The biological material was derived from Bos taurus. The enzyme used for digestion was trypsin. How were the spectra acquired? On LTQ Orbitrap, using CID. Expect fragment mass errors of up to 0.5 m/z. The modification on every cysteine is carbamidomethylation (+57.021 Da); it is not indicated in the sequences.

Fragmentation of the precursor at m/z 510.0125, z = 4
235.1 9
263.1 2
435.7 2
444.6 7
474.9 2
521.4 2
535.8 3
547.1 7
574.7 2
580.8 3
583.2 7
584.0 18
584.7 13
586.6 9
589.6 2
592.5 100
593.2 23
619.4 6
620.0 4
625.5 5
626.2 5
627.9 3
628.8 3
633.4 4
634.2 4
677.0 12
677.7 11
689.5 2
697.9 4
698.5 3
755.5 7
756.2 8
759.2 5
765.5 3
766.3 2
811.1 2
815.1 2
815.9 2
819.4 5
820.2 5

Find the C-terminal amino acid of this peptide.
Lysine (K).

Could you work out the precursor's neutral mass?
It is 2036.021 Da, since (m/z − 1.00728) × 4 gives that value.

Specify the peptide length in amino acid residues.
Length: 17 residues.

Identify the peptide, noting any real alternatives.
YVHKDETMRPSTAFQVK
Certainty: confident, 99%

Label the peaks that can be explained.
592.5: y5 or y15^3, 586.6: y15-H2O^3 or y15-NH3^3, 235.1: a2, 819.4: y14^2, 633.4: y11^2, 697.9: y12^2, 580.8: b9^2, 521.4: y4, 263.1: b2